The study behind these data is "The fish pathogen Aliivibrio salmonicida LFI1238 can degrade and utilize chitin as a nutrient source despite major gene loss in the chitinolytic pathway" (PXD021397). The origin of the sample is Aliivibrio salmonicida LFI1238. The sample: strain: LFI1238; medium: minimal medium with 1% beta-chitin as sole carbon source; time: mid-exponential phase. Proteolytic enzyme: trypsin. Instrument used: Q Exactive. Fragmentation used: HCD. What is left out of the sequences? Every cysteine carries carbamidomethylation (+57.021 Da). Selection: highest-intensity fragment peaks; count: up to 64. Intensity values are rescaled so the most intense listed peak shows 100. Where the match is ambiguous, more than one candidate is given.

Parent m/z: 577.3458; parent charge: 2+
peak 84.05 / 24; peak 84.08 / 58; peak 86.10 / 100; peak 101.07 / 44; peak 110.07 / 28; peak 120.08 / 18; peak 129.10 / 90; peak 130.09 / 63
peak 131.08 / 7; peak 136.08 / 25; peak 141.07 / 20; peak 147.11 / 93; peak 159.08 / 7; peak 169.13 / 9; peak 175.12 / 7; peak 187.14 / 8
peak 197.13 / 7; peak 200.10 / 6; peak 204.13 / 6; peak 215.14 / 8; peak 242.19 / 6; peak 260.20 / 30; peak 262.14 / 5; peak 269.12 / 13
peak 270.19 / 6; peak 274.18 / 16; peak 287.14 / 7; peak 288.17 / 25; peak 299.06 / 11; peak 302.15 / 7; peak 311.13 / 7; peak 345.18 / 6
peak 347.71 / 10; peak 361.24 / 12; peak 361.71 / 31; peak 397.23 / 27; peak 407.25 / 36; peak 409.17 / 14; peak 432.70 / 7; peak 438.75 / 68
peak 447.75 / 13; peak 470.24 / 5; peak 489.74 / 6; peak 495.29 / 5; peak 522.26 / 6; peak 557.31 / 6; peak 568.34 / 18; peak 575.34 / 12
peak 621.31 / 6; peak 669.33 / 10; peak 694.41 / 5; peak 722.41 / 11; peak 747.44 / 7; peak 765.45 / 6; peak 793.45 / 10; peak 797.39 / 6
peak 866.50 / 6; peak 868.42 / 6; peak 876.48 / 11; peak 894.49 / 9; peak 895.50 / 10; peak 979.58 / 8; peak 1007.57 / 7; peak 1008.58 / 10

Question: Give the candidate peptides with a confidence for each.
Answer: {"RLHPAFATLK": "99%"}

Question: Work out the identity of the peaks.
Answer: [(147.11, "y1"), (260.20, "y2"), (361.24, "y3"), (747.44, "y7"), (270.19, "b2"), (407.25, "b3"), (575.34, "b5"), (288.17, "b5^2"), (722.41, "b6"), (361.71, "b6^2"), (793.45, "b7"), (397.23, "b7^2"), (894.49, "b8"), (447.75, "b8^2"), (1007.57, "b9"), (129.10, "y1-H2O"), (130.09, "y1-NH3"), (242.19, "y2-H2O"), (979.58, "y9-H2O"), (876.48, "b8-H2O"), (438.75, "b8-H2O^2"), (495.29, "b9-H2O^2"), (694.41, "a6"), (765.45, "a7"), (866.50, "a8"), (568.34, "precursor-H2O^2"), (187.14, "TL-CO internal"), (197.13, "TL-H2O internal"), (215.14, "TL internal"), (84.08, "immonium K-NH3"), (86.10, "immonium L/I"), (110.07, "immonium H"), (120.08, "immonium F"), (895.50, "b8 M+1")]
Apparently also in the isolation window: GTQAQFIM(ox)DK, 2+, precursor 577.78. Ions: b2 159.08, y2 262.14, b3 287.14, y3 409.17, y4 522.26, y5 669.33, y6 797.39